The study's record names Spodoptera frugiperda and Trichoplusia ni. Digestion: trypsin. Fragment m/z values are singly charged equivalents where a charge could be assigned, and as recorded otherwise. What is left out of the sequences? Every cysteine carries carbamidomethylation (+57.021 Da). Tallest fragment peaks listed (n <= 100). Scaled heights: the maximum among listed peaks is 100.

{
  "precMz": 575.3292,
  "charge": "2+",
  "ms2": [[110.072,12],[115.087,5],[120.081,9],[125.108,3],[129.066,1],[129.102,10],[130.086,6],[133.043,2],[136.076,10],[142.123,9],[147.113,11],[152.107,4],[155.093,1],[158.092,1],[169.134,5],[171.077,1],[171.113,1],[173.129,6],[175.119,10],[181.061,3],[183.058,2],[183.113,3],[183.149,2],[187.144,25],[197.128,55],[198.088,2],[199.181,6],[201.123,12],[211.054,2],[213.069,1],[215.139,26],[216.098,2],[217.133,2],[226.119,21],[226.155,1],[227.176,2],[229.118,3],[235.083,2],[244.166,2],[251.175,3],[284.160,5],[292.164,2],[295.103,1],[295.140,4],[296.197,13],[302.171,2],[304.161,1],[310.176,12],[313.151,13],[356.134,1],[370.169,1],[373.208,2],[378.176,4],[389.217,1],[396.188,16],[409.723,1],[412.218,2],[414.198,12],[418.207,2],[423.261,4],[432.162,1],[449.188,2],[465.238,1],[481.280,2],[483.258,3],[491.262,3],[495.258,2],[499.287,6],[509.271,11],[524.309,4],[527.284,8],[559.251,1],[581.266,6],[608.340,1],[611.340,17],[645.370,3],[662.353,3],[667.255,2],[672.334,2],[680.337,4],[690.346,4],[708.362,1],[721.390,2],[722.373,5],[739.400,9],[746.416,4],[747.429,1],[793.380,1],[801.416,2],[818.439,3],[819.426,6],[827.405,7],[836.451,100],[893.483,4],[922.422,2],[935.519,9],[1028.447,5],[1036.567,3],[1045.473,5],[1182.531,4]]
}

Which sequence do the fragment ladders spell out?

The precursor appears at m/z 575.3292 with charge 2+; its neutral mass is 1148.644 Da.

y series, reading in from the C-terminus, initial value water plus a proton (19.018):
y1 147.113: +128.095 = K
y2 310.176: +163.063 = Y
y3 423.261: +113.085 = L/I
y4 524.309: +101.048 = T
y5 611.340: +87.031 = S
y6 739.400: +128.060 = Q
y7 836.451: +97.051 = P
y8 935.519: +99.068 = V
y9 1036.567: +101.048 = T
Beyond the last y ion, up to the whole peptide (MH+): 113.08 = L/I

Calculated mass 1148.644 Da; matched peptide LTVPQSTIYK. The mass differences alone cannot distinguish L from I.

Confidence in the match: near certain
Marked peaks:
836.451  y_7
197.128  b_2-H2O
215.139  b_2
187.144  a_2
226.119  int. PQ
611.340  y_5
296.197  b_3-H2O
313.151  int. PQS
414.198  int. PQST
310.176  y_2
201.123  int. TV
147.113  y_1
136.076  Y immonium
129.102  y_1-H2O
935.519  y_8
739.400  y_6
527.284  int. PQSTI
173.129  int. TV-CO
130.086  y_1-NH3
819.426  y_7-NH3
284.160  int. STI-H2O
722.373  y_6-NH3
524.309  y_4
423.261  y_3
690.346  int. PQSTIY
295.140  int. PQS-H2O
818.439  y_7-H2O
183.113  int. TV-H2O
1036.567  y_9
198.088  int. QS-H2O
302.171  int. STI
292.164  y_2-H2O
412.218  int. VPQS
216.098  int. QS
721.390  y_6-H2O
608.340  b_6-H2O
409.723  y_7-H2O 2+